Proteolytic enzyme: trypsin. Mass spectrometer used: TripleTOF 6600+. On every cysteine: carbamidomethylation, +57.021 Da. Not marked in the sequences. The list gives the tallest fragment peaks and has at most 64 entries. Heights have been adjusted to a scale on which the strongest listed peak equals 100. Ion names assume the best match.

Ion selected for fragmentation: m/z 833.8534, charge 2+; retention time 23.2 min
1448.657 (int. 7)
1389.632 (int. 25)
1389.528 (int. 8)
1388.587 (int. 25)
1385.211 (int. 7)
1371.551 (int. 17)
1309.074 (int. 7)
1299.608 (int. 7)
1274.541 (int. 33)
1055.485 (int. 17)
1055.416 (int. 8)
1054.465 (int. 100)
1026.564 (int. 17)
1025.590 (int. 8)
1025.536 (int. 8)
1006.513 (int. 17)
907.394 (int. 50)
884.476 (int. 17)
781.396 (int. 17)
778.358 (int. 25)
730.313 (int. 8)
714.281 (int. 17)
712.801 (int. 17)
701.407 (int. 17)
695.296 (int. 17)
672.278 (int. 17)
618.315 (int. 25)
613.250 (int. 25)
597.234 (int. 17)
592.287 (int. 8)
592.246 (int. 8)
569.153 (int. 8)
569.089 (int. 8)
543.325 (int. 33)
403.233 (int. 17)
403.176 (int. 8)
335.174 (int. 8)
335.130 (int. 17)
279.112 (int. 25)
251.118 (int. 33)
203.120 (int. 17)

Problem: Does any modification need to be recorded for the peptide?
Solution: Negative.

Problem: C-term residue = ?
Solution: R, that is, arginine.

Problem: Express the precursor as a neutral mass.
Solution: Taking the proton mass 1.00728 off the m/z and then multiplying by 2 gives 1665.692 Da.

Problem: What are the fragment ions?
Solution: 403.233 = y3, 618.315 = y5, 778.358 = y6, 907.394 = y7, 1054.465 = y8, 1274.541 = y10, 1388.587 = y11, 279.112 = b2, 613.250 = b5, 1371.551 = y11-NH3, 251.118 = a2

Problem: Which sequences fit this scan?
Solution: FMNGYFECSQIDR - high

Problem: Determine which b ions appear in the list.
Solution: b2 and b5.

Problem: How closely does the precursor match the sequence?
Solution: The m/z should be 833.8531 in theory, so the error is +0.4 ppm.